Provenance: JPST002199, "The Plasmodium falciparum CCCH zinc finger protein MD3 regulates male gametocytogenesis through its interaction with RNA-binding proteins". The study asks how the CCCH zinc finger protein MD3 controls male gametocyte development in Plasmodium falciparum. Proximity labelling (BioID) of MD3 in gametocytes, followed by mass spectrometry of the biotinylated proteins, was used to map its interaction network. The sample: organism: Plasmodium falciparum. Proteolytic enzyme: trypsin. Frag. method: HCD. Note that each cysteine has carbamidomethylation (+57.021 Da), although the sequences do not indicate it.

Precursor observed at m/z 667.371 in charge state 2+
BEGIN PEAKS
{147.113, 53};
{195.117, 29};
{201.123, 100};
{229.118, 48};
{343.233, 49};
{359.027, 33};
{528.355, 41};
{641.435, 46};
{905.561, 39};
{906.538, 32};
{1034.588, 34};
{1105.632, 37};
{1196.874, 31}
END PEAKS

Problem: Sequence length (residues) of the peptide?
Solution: 12 amino acid residues.

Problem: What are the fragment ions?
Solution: 147.113 = y1, 201.123 = a2, 229.118 = b2, 343.233 = y3, 528.355 = y5, 641.435 = y6, 1034.588 = y9, 1105.632 = y10

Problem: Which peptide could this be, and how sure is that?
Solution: EVAETYLGKPVK (confidence 99%)

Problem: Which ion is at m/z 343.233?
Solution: The peak at m/z 343.233 belongs to y3, i.e. the last 3 residues (PVK), charge 1+.

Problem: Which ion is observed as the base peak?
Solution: Assignment for m/z 201.123: a2, i.e. the first 2 residues (EV), charge 1+, minus CO.

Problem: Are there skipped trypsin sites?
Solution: None.